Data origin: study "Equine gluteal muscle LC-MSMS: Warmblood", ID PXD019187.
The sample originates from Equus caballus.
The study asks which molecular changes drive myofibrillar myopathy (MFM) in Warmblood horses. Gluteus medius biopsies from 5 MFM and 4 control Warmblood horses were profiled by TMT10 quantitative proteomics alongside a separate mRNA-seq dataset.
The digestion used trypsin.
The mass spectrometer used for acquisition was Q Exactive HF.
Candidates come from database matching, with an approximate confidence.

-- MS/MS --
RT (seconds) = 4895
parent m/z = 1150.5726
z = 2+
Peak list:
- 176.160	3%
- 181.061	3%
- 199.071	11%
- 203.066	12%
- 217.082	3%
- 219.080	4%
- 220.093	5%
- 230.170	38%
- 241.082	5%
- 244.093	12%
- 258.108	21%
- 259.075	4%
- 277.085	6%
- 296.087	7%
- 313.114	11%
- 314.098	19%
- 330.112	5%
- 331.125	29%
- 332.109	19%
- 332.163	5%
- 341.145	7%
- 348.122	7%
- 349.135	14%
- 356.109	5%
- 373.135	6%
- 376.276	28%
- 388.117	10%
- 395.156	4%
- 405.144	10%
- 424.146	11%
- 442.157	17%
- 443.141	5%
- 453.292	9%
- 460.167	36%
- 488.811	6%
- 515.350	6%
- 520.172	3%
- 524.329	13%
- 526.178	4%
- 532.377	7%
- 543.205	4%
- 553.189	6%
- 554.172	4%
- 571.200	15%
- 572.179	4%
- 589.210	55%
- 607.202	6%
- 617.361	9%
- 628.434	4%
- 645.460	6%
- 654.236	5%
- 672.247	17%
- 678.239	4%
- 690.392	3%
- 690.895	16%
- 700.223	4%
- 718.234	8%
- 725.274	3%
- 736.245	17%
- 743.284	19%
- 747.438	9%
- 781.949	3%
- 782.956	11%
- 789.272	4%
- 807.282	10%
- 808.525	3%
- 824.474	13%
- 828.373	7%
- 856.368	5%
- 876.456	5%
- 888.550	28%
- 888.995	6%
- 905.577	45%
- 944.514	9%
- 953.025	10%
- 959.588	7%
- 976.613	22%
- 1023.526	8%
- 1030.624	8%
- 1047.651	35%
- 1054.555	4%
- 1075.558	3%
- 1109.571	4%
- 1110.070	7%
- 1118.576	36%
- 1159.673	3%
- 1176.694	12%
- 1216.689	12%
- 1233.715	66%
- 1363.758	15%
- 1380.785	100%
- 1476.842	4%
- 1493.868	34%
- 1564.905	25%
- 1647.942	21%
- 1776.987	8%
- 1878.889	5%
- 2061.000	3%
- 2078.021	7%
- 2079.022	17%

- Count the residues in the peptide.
  A total of 18 residues.

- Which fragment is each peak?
  376.28 -> y1 | 532.38 -> y2 | 645.46 -> y3 | 808.53 -> y4 | 905.58 -> y5 | 976.61 -> y6 | 1047.65 -> y7 | 1176.69 -> y8 | 1233.72 -> y9 | 617.36 -> y9++ | 1380.79 -> y10 | 690.90 -> y10++ | 1493.87 -> y11 | 747.44 -> y11++ | 1564.91 -> y12 | 782.96 -> y12++ | 217.08 -> b2 | 332.11 -> b3 | 460.17 -> b4 | 589.21 -> b5 | 736.25 -> b6 | 807.28 -> b7 | 515.35 -> y2-NH3 | 628.43 -> y3-NH3 | 888.55 -> y5-NH3 | 959.59 -> y6-NH3 | 1030.62 -> y7-NH3 | 1159.67 -> y8-NH3 | 1216.69 -> y9-NH3 | 1363.76 -> y10-NH3 | 1476.84 -> y11-NH3 | 1647.94 -> y13-CH4SO | 1776.99 -> y14-CH4SO | 199.07 -> b2-H2O | 314.10 -> b3-H2O | 442.16 -> b4-H2O | 443.14 -> b4-NH3 | 571.20 -> b5-H2O | 572.18 -> b5-NH3 | 672.25 -> b6-CH4SO | 718.23 -> b6-H2O | 743.28 -> b7-CH4SO | 789.27 -> b7-H2O | 856.37 -> b8-CH4SO | 1118.58 -> p-CH4SO++ | 203.07 -> SD internal | 219.08 -> M(ox)A internal | 244.09 -> DQ internal | 258.11 -> QE internal | 259.08 -> EM(ox)-H2O internal | 277.09 -> EM(ox) internal | 313.11 -> SDQ-H2O internal | 330.11 -> EM(ox)A-H2O internal | 331.13 -> SDQ internal | 332.16 -> M(ox)AI internal | 348.12 -> EM(ox)A internal | 373.14 -> DQE internal | 405.14 -> QEM(ox) internal | 520.17 -> DQEM(ox) internal | 230.17 -> tag ion

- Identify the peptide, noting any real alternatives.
  (ac)-SSDQEM(ox)AIFGEAAPYLRK(tmt)
How sure: 99%

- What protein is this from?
  Myosin-2 (MYH2, Q8MJV1), residues 2 to 19 (not unique: other genes encoding it, 1).

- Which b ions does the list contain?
  b2, b3, b4, b5, b6 and b7.